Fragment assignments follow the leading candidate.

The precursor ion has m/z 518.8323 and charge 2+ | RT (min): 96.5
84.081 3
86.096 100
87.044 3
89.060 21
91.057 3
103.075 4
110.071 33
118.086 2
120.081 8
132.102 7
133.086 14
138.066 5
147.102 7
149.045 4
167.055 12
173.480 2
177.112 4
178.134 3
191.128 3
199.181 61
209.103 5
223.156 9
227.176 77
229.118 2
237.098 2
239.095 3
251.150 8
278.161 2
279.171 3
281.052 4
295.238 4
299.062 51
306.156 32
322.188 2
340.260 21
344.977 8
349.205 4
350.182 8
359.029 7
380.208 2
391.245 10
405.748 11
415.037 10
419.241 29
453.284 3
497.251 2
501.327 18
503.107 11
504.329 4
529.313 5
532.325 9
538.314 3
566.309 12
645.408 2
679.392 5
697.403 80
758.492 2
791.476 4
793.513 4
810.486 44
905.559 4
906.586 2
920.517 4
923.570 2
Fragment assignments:
Imm-L/I: 86.096
Imm-H: 110.071
Imm-F: 120.081
y1: 132.102
a2: 199.181
internal-AH: 209.103
internal-HI-28: 223.156
b2: 227.176
internal-HI: 251.150
y2: 279.171
internal-PAH: 306.156
internal-AHI: 322.188
b3: 340.260
y6(2+): 349.205
y7(2+): 405.748
internal-IPAH: 419.241
b8(2+): 453.284
y4: 529.313
internal-PAHIF: 566.309
b6: 645.408
y6: 697.403
b7: 758.492
y7: 810.486
b8: 905.559
y8: 923.570
Candidates:
1) LLIPAHIFI (99%)
Modifications: none
Molecular formula: C53H85N11O10
Calculated monoisotopic mass: 1035.6481 Da
Explained intensity: 68%
Bonds covered: 7 of 8
Measured neutral mass: 1035.650 Da
Stretches of unproven order: P4-A5

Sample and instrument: Sample species: Homo sapiens. Recorded for this sample: run type: fraction series; strain: SK-N-MC expressing HLA-A*02:01; material: cells; health: Ewing sarcoma; treatment: interferon gamma; dose: 100 IU/mL; time: 24 h; extract: HLA class I peptides (bb7.2 immunoprecipitation); fraction: 4. Which protease was used? None; the peptides were measured undigested. For these measurements the instrument was Orbitrap Fusion and fragmentation was done by HCD.